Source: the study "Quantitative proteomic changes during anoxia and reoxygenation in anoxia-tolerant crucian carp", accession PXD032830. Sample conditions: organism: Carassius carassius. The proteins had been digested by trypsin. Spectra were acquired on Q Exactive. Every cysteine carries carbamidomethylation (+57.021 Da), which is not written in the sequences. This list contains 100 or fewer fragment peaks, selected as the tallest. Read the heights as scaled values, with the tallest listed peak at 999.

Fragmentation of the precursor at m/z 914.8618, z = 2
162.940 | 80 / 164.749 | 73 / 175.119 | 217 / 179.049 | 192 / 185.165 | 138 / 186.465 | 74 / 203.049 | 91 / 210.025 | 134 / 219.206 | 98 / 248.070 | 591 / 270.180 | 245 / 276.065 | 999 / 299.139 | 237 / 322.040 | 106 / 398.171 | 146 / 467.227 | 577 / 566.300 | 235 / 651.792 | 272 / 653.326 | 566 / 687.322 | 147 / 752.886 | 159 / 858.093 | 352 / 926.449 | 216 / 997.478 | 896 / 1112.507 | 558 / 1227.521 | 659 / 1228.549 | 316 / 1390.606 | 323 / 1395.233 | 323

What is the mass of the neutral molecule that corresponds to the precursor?
Applying (m/z − 1.00728) × 2 yields 1827.709 Da.

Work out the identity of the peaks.
175.119 -> y1, 467.227 -> y3, 566.300 -> y4, 653.326 -> y5, 926.449 -> y7, 997.478 -> y8, 1112.507 -> y9, 1227.521 -> y10, 1390.606 -> y11, 276.065 -> b2, 248.070 -> a2

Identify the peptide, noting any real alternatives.
- DCYYDDACLSVYER [very high, 99%]